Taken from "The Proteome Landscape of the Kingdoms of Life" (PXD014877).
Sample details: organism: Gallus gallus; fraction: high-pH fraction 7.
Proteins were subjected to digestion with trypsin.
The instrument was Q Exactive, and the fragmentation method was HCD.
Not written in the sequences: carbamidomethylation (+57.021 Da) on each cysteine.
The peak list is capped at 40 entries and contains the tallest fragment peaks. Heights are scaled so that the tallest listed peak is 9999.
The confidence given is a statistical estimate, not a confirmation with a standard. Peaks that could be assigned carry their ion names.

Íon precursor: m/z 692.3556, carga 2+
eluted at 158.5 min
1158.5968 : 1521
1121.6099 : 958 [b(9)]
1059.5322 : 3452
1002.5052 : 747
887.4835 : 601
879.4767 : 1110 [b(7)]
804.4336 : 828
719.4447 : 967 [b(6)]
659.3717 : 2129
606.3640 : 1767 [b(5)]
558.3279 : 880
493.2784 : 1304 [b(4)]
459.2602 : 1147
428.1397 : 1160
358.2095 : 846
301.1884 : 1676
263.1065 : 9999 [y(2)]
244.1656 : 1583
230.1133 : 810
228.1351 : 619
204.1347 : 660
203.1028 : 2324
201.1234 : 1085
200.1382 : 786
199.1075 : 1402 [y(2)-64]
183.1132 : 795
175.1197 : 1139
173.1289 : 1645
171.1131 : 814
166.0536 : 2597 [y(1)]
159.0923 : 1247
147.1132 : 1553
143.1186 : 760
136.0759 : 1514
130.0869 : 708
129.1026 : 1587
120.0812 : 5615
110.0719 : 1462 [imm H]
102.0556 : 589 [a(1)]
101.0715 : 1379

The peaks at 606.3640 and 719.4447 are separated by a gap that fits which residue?
The step is 113.0807; leucine or isoleucine (L/I) has residue mass 113.0841 and matches it.

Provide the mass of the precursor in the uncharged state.
1382.697 Da, where the mass equals 2 times (m/z − 1.00728).

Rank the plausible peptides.
1) EIIHLLCIEPM(ox) (prob. 99%)

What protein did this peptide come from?
E3 ubiquitin-protein ligase UBR1 (UBR1, Q8IWV7, Homo sapiens), residues 771 to 781 (not unique: other genes encoding it, 2).